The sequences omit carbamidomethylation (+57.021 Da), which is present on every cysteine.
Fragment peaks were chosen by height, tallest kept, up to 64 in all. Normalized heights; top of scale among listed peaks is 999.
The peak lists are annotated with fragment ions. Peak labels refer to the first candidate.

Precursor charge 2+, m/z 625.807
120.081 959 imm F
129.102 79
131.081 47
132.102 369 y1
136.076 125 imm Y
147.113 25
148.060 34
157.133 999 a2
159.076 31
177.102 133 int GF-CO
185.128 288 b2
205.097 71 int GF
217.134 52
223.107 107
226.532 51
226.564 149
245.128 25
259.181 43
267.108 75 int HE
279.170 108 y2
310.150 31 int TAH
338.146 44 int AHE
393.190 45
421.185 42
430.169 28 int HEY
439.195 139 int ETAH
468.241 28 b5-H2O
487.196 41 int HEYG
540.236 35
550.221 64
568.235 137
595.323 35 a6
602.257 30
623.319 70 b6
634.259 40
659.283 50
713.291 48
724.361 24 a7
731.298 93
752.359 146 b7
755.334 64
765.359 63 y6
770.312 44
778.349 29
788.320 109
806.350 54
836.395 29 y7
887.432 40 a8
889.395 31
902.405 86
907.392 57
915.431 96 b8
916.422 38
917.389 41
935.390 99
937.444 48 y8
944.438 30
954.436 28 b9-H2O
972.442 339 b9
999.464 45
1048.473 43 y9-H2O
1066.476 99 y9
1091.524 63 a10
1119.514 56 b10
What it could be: {"AIETAHEYGFL": "99%"}
Explained intensity: 70%
Cleavages seen: 9 of 10
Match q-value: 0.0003
Organism: Fervidobacterium changbaicum
Neutral mass: 1249.599 Da
Peptide ends: one end was not made by the enzyme

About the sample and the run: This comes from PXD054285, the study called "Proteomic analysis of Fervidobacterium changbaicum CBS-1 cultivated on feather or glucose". The origin of the sample is Fervidobacterium changbaicum. Peptides were produced with trypsin as the protease. Spectra from Orbitrap Exploris 480.